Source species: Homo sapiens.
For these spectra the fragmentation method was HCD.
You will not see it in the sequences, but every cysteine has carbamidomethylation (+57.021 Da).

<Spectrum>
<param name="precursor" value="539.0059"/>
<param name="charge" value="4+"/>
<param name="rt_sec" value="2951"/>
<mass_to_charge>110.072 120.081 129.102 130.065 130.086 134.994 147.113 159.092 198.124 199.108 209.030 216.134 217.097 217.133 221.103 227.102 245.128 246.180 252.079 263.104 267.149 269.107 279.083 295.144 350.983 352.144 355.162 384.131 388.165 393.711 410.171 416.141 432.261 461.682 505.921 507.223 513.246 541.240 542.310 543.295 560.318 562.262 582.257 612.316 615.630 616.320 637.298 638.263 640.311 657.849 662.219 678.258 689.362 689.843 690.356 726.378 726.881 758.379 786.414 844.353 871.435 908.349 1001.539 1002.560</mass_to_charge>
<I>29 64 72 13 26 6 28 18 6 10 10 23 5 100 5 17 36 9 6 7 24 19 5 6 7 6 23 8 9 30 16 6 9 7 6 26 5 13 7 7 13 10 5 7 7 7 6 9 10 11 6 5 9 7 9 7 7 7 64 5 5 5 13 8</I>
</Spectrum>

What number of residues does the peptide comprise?
Number of residues: 17.

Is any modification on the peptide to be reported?
Yes, the peptide carries oxidation on M7.

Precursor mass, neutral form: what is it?
2151.994 Da; that is (m/z − 1.00728) times 4.

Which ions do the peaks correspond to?
y1 +K at 147.113, y2 +V at 246.180, y3 +W at 432.261, y4 +Q at 560.318, y5 +E at 689.362, y6 +P at 786.414, y6++ at 393.711, y8 +SK at 1001.539, y11++ +M(+15.99)MV at 689.843, y12++ +H at 758.379, y12+++ at 505.921, b2 +PF at 245.128, b4 +FD at 507.223, b5 +M at 638.263, b6++ +H at 388.165, b7++ +M(+15.99) at 461.682, y1-H2O at 129.102, y1-NH3 at 130.086, y4-H2O at 542.310, y4-NH3 at 543.295, y11-CH4SO++ at 657.849, y12-CH4SO++ at 726.378, a2 at 217.133, SK-H2O internal at 198.124, PE-CO internal at 199.108, SK internal at 216.134, PE internal at 227.102, FD internal at 263.104, FF-CO internal at 267.149, MH internal at 269.107, M(+15.99)M internal at 279.083, FF internal at 295.144, PEQ internal at 355.162, DMH internal at 384.131, FFD internal at 410.171, MHM(+15.99) internal at 416.141, PEQW internal at 541.240, PEQWV internal at 640.311, imm H at 110.072, imm F at 120.081, imm W at 159.092, y12-CH4SO++ isotope at 726.881

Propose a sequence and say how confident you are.
#1 PFFDMHM(+15.99)MVSKPEQWVK (0.95)
#2 PFFDMHMM(+15.99)VSKPEQWVK (0.05)